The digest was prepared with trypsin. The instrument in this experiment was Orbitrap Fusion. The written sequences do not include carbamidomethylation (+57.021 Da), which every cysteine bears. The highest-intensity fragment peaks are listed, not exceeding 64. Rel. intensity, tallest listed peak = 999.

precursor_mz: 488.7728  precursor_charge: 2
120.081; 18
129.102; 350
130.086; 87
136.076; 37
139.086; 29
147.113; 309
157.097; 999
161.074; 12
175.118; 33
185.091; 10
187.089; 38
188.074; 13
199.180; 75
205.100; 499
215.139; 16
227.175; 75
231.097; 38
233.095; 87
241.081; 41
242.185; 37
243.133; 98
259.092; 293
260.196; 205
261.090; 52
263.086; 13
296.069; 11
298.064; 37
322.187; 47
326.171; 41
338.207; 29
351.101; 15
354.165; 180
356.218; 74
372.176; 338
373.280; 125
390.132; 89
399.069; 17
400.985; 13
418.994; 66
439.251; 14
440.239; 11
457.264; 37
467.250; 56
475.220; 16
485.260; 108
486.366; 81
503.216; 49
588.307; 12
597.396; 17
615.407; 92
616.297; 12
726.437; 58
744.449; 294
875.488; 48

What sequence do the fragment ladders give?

From precursor m/z 488.7728 and charge 2+, the neutral mass comes to 975.531 Da.

y series | from C-terminus | start H2O + H+ (19.018):
y1 147.113: +128.095 = K
y2 260.196: +113.083 = L/I
y3 373.280: +113.084 = L/I
y4 486.366: +113.086 = L/I
y5 615.407: +129.041 = E
y6 744.449: +129.042 = E
y7 875.488: +131.039 = M
From the final y ion to the full peptide (MH+): 101.05 = T

The spectrum matches TMEELLLK, whose calculated mass is 975.531 Da. The masses do not tell L from I, so that choice is not read from the ladders.

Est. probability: 99%
Marked peaks: 147.113 y1, 260.196 y2, 373.280 y3, 486.366 y4, 615.407 y5, 744.449 y6, 875.488 y7, 233.095 b2, 129.102 y1-H2O, 130.086 y1-NH3, 242.185 y2-H2O, 597.396 y5-H2O, 726.437 y6-H2O, 205.100 a2, 338.207 int. ELL-H2O, 354.165 int. EEL-H2O, 356.218 int. ELL, 372.176 int. EEL, 390.132 int. MEE, 485.260 int. EELL, 503.216 int. MEEL